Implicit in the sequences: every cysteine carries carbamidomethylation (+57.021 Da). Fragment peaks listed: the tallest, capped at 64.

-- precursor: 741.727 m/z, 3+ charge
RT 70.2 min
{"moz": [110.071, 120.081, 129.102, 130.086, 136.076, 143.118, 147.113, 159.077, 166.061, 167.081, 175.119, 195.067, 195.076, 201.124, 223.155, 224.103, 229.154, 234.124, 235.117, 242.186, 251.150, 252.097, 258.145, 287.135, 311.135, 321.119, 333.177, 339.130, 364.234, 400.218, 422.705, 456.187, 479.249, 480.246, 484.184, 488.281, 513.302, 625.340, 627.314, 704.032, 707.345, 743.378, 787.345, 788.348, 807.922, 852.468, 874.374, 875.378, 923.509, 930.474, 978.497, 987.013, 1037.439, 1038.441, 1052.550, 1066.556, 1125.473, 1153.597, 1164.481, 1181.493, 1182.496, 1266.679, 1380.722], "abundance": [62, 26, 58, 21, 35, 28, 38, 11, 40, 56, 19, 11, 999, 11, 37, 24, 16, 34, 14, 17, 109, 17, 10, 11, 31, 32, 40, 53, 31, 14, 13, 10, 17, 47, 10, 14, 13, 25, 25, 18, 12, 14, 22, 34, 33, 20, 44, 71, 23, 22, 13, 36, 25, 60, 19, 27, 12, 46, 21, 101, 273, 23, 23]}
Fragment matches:
175.12: y1
488.28: y4
625.34: y5
852.47: y7
923.51: y8
1052.55: y9
1153.60: y10
1266.68: y11
1380.72: y12
807.92: y14 2+
930.47: y17 2+
987.01: y18 2+
704.03: y19 3+
251.15: b2
364.23: b3
479.25: b9 2+
743.38: b14 2+
978.50: y18-NH3 2+
223.16: a2
110.07: H immonium
Top candidate: LHLGSTPHNLTEANIHELAR
Estimated probability: 99%
Mods: none
Monoisotopic mass: 2222.1556 Da
Protein match: vesicle-fusing ATPase (VPS4A, G3X8E2)
Residues: 305-324
Order not shown by the fragments: G4-T6, P7-H8, E17-A19

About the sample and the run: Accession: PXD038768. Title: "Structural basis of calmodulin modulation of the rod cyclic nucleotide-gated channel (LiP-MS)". Source species: Bos taurus. Limited proteolysis coupled to mass spectrometry (LiP-MS) was used to map structural changes in the rod cyclic nucleotide-gated channel when it binds calmodulin, directly in native bovine rod outer segment membranes. Membrane suspensions were incubated with increasing amounts of calmodulin (0-3 ug) and briefly digested with proteinase K (LiP), or mock-treated with water as trypsin-only controls, in quadruplicates. Digestion of the proteins employed trypsin. Mass spectrometer: Orbitrap Exploris 480. Fragmentation method: HCD.